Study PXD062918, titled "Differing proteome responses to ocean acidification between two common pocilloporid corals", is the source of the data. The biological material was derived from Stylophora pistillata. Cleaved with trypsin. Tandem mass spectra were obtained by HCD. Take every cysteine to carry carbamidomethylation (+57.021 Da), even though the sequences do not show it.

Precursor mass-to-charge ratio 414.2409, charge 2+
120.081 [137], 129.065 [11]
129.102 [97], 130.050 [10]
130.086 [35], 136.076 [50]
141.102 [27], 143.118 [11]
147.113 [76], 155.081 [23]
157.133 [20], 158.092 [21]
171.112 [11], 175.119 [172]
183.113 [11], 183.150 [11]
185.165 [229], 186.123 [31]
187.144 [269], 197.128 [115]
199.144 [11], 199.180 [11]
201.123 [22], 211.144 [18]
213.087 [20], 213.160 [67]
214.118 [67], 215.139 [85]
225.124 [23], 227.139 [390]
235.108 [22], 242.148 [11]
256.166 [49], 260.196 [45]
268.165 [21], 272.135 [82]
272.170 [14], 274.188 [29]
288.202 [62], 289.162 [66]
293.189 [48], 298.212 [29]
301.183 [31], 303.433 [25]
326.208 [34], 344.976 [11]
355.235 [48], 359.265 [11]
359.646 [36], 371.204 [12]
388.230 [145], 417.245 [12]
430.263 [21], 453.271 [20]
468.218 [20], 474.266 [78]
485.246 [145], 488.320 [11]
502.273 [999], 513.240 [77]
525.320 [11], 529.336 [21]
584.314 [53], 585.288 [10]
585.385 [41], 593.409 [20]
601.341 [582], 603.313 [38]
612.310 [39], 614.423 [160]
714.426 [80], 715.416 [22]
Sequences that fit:
1. [+42.0106]-ALVNVNR - confident, 99%
Modified residues: acetylation on the N-terminus
Molecular formula: C35H62N12O11
Precursor error: +1.4 ppm
Explained intensity: 60%
Backbone bonds with an ion: 6 of 6
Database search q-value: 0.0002
Protein match: Eukaryotic translation initiation factor 5 (EIF5, A0A2B4T040)
Location: 2-8
Fragment annotation: 158.09 -> y1-NH3; 175.12 -> y1; 185.17 -> internal-LV-CO; 186.12 -> internal-VN-CO; 199.14 -> a2; 213.16 -> internal-LV; 214.12 -> internal-VN; 227.14 -> b2; 272.14 -> y2-NH3; 289.16 -> y2; 298.21 -> a3; 326.21 -> b3; 371.20 -> y3-NH3; 388.23 -> y3; 485.25 -> y4-NH3; 502.27 -> y4; 584.31 -> y5-NH3; 601.34 -> y5; 714.43 -> y6